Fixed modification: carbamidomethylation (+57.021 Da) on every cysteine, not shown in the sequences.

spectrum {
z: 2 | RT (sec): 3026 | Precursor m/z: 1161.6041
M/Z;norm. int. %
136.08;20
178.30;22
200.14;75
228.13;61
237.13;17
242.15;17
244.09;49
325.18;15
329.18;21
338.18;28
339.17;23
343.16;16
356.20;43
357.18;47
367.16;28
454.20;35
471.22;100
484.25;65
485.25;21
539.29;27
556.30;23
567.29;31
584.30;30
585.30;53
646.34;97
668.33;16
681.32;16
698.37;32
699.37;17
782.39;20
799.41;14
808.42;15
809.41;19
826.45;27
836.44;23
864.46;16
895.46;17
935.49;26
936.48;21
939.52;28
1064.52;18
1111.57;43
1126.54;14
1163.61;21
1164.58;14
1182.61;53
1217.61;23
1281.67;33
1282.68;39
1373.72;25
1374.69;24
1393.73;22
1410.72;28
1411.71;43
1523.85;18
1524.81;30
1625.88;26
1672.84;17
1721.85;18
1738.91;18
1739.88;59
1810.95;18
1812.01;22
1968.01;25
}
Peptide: NLQDINTLEVAGDIQLTHVQT
Match probability: 0.99
Modified residues: none | Chemical formula: C99H164N28O36 | Calculated monoisotopic mass: 2321.1863 Da | Precursor error: +3.2 ppm | Share of listed intensity explained: 60% | Backbone bonds with an ion: 14 of 20 | Observed mass: 2321.194 Da
Ions assigned: 484.25 [y4+] | 585.30 [y5+] | 698.37 [y6+] | 826.45 [y7+] | 939.52 [y8+] | 1111.57 [y10+] | 556.30 [y10++] | 1182.61 [y11+] | 1281.67 [y12+] | 1410.72 [y13+] | 1738.91 [y16+] | 228.13 [b2+] | 356.20 [b3+] | 471.22 [b4+] | 584.30 [b5+] | 799.41 [b7+] | 329.18 [y3-H2O+] | 808.42 [y7-H2O+] | 809.41 [y7-NH3+] | 1164.58 [y11-H2O+] | 1721.85 [y16-NH3+] | 338.18 [b3-H2O+] | 339.17 [b3-NH3+] | 454.20 [b4-NH3+] | 567.29 [b5-NH3+] | 681.32 [b6-NH3+] | 895.46 [b8-NH3+] | 200.14 [a2+] | 237.13 [int(HV)] | 242.15 [int(LQ)] | 244.09 [int(QD)] | 343.16 [int(DIN)] | 357.18 [int(LQD)] | 1282.68 [y12+ 13C]

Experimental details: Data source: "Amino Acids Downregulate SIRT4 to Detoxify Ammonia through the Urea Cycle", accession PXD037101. The sample material stems from Mus musculus. The study asks how amino acids regulate ammonia removal and shows that SIRT4 removes lysine carbamylation from ornithine transcarbamylase (OTC K307) to inactivate it. These two runs are carbamyl-lysine-enriched peptide analyses of mouse liver, used to screen for carbamylated proteins. Sample details: material: liver; extract: carbamyl-lysine peptide immunoenrichment. Proteins were digested with trypsin. MS/MS on Orbitrap Fusion Lumos, fragmentation by HCD.